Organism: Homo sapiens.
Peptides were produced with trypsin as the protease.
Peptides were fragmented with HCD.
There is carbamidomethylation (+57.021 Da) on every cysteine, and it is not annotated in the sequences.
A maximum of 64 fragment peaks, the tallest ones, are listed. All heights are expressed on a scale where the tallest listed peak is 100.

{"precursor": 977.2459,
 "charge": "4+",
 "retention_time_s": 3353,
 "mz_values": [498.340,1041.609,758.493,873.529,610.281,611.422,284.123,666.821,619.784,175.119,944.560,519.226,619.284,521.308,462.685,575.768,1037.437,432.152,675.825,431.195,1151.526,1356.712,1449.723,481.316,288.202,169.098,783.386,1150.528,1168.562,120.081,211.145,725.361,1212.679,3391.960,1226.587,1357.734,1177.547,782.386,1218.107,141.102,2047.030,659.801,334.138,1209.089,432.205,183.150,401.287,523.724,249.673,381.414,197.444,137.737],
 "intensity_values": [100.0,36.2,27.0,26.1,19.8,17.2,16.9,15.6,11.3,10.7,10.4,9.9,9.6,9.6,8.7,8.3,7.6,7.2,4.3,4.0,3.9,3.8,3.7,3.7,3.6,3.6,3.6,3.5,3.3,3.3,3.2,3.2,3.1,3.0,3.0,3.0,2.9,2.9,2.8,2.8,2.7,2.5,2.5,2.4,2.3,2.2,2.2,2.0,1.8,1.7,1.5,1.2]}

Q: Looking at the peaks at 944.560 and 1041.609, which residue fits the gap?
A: Here the gap is 97.049, a match for proline (P) with its residue mass of 97.053.

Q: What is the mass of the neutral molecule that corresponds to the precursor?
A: By the relation M = (m/z − 1.00728) × 4, M is 3904.954 Da.

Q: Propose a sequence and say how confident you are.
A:
- YDHNHQELLSLVNLNNNFGEVVGSGNPADFIPILR 99%

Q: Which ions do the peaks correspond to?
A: 120.081: imm F, 141.102: internal-PA-CO, 169.098: internal-PA, 175.119: y1, 183.150: internal-IP-CO, 211.145: internal-IP, 249.673: y4^2, 284.123: internal-PAD, 288.202: y2, 334.138: b5^2, 401.287: y3, 431.195: internal-PADF, 462.685: b7^2, 481.316: y4-NH3, 498.340: y4, 519.226: b8^2, 521.308: y9^2, 575.768: b9^2, 610.281: b10-H2O^2, 611.422: y5, 619.284: b10^2, 619.784: b10^2 isotope, 666.821: b11-H2O^2, 675.825: b11^2, 725.361: b12^2, 758.493: y6, 782.386: b13^2, 873.529: y7, 944.560: y8, 1037.437: b8, 1041.609: y9, 1150.528: b9, 1151.526: b9 isotope, 1212.679: y11, 1356.712: y13, 1449.723: b12

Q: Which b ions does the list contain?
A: b5, b7, b8, b9, b10, b11, b12 and b13.